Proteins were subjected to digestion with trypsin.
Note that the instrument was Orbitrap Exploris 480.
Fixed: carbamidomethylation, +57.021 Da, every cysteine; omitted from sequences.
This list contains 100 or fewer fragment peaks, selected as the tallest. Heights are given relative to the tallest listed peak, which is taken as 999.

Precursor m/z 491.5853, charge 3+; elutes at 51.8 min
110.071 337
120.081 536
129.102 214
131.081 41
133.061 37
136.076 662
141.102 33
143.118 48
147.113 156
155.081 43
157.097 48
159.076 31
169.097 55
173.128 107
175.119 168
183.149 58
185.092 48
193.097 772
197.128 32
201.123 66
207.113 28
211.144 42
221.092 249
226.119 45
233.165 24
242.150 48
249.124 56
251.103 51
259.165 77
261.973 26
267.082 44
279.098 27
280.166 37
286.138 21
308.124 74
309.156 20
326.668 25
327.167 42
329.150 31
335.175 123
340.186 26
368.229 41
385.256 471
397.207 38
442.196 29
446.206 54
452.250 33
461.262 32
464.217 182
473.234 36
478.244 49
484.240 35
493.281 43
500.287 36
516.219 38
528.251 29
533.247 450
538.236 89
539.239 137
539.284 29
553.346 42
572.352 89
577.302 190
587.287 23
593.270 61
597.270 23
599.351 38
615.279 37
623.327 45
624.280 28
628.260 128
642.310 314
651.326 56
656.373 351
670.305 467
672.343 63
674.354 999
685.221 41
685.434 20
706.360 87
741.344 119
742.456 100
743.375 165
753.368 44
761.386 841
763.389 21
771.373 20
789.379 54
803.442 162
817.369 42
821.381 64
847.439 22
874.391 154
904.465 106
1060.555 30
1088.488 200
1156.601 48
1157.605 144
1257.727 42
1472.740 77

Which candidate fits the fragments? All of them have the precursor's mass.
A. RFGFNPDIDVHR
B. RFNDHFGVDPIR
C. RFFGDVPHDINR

Option: B; peptide: RFNDHFGVDPIR. Per candidate, the matched b and y ions number 1 for A, 12 for B and 1 for C.

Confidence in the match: high, 99%
Ion assignments:
110.071 → imm H
120.081 → imm F
175.119 → y1
368.229 → y3-NH3
385.256 → y3
500.287 → y4
516.219 → b4-NH3
533.247 → b4
593.270 → b10 2+
599.351 → y5
642.310 → a5
656.373 → y6
670.305 → b5
789.379 → a6
803.442 → y7
817.369 → b6
874.391 → b7
1088.488 → b9
1472.740 → precursor